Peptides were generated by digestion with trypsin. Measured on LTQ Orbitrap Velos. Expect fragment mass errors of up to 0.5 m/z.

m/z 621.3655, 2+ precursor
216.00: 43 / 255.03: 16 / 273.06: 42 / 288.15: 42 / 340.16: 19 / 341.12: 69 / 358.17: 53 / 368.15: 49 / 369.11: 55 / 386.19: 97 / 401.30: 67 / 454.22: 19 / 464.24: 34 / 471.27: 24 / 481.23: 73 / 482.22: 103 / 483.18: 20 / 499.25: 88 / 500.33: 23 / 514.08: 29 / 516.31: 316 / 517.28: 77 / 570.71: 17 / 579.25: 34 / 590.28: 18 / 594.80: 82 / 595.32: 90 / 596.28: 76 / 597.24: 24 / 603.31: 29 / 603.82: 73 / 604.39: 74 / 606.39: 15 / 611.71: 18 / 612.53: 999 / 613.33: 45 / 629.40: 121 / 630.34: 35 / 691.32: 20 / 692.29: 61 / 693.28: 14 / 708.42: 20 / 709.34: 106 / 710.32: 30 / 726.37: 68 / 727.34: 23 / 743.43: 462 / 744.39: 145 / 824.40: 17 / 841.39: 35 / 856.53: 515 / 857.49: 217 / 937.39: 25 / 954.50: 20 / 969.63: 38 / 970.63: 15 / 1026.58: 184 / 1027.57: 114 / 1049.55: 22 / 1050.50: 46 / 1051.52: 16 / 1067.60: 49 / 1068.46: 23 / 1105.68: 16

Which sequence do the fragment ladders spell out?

Neutral mass 1240.716 Da (precursor m/z 621.3655, 2+).

y ions, from the C-terminus, starting at water plus a proton (19.018):
y2 288.15: +269.13 = a gap consistent with L/I + R
y3 401.30: +113.15 = L/I
y4 516.31: +115.01 = D
y5 629.40: +113.09 = L/I
y6 743.43: +114.03 = N
y7 856.53: +113.10 = L/I
y8 969.63: +113.10 = L/I
y9 1026.58: +56.95 = G
MH+ exceeds the last y ion by 215.14, corresponding to a gap consistent with K/Q + S, or N + T

b ladder, read from the N-terminal end, beginning with a proton (1.007):
b2 216.00: +214.99 = a gap consistent with K/Q + S, or N + T
b3 273.06: +57.06 = G
b4 386.19: +113.13 = L/I
b5 499.25: +113.06 = L/I
b(n) 841.39: +342.14 = a gap consistent with R + W
b(n) 954.50: +113.11 = L/I
b(n) 1067.60: +113.10 = L/I
What is left from the last b ion to MH+ less water: 156.11 = R

Putting the steps together: {214.99}GLLNLDLLR. This is not a full sequence. I and L are not distinguished.

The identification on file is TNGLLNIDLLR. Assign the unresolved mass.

TN accounts for the 214.99 gap (calc. 215.091).
The whole peptide comes to 1240.714 Da, against 1240.716 measured.

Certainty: 99%
Identified fragments: 612.53 = precursor-H2O++, 856.53 = y(7)+, 743.43 = y(6)+, 516.31 = y(4)+, 857.49 = y(7)+ M+1, 1026.58 = y(9)+, 744.39 = y(6)+ M+1, 629.40 = y(5)+, 1027.57 = y(9)+ M+1, 709.34 = b(7)-NH3+, 482.22 = b(5)-NH3+, 386.19 = b(4)+, 595.32 = b(6)-H2O+, 499.25 = b(5)+, 517.28 = y(4)+ M+1, 481.23 = b(5)-H2O+, 401.30 = y(3)+, 369.11 = b(4)-NH3+, 358.17 = a(4)+, 1067.60 = b(10)+, 368.15 = b(4)-H2O+, 1050.50 = b(10)-NH3+, 216.00 = b(2)+, 288.15 = y(2)+, 273.06 = b(3)+, 969.63 = y(8)+, 630.34 = y(5)+ M+1, 841.39 = b(8)+, 710.32 = b(7)-NH3+ M+1, 937.39 = b(9)-NH3+, 471.27 = a(5)+, 1068.46 = b(10)+ M+1, 500.33 = b(5)+ M+1, 1049.55 = b(10)-H2O+, 954.50 = b(9)+, 483.18 = b(5)-NH3+ M+1, 708.42 = b(7)-H2O+, 824.40 = b(8)-NH3+, 1051.52 = b(10)-NH3+ M+1, 970.63 = y(8)+ M+1